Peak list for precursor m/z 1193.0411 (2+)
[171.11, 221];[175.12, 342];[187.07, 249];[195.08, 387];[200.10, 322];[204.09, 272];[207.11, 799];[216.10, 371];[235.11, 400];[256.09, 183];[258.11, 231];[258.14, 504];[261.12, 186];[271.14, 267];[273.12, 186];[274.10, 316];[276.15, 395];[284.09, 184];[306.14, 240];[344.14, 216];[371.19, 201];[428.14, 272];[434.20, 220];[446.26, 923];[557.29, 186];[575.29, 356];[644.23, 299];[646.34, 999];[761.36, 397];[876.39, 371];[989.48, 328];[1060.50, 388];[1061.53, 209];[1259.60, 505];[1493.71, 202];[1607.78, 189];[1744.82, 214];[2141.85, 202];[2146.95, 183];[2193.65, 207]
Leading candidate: SFGNTGDVNAYAQAIDDAEGLEK
Confidence in the match: confident
Modifications: none; Formula: C101H153N27O40; Theoretical neutral mass: 2384.0768 Da; Error: -3.8 ppm; Backbone bonds with an ion: 12 of 22; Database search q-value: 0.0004; Neutral mass: 2384.068 Da
Identified fragments:
171.11: int. GL
187.07: int. DA
200.10: int. AQ
207.11: a2
216.10: int. NT
235.11: b2
256.09: int. TGD-H2O
258.11: int. AEG
258.14: y2-H2O
271.14: int. AQA
273.12: int. GNT
274.10: int. TGD
276.15: y2
306.14: int. AYA
344.14: int. IDD
371.19: int. AEGL
434.20: int. AYAQ
446.26: y4
557.29: y5-H2O
575.29: y5
646.34: y6
761.36: y7
876.39: y8
989.48: y9
1060.50: y10
1259.60: y12
1493.71: y14
1607.78: y15

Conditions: The proteins had been digested by trypsin. Fragmentation | HCD.